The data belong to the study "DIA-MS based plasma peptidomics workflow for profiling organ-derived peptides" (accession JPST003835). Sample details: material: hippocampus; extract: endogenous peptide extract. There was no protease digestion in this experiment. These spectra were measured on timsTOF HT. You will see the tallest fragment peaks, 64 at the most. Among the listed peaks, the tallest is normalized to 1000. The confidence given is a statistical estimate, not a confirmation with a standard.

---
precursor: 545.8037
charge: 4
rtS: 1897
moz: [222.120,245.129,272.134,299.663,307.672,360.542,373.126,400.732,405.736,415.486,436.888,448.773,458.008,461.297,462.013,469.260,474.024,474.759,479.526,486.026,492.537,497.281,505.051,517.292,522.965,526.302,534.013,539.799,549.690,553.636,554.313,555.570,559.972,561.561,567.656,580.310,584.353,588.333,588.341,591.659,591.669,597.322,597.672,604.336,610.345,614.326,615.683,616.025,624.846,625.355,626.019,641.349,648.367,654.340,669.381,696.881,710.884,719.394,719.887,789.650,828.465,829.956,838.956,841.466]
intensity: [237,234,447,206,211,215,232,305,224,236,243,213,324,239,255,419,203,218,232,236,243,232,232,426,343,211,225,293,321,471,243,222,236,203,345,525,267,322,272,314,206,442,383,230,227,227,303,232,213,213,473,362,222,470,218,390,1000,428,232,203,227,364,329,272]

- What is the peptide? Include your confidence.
  RDVKDTILHDNLKQLMLQ - confident, 99%

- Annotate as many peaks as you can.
  272.13: b2, 307.67: b5++, 522.97: y13+++, 539.80: b9++, 597.32: b10++, 614.33: b5, 654.34: b11++, 710.88: b12++, 828.47: b7, 829.96: b14-H2O++, 838.96: b14++, 841.47: y14++

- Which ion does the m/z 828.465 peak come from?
  The m/z 828.465 peak is b7, meaning the first 7 residues (RDVKDTI), charge 1+.

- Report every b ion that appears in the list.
  b2, b5, b7, b9, b10, b11, b12 and b14.

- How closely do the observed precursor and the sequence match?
  A theoretical m/z of 545.8019 puts the error at +3.4 ppm.

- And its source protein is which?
  Guanine nucleotide-binding protein subunit alpha-13 (Gna13, P27601), residues 360 to 377.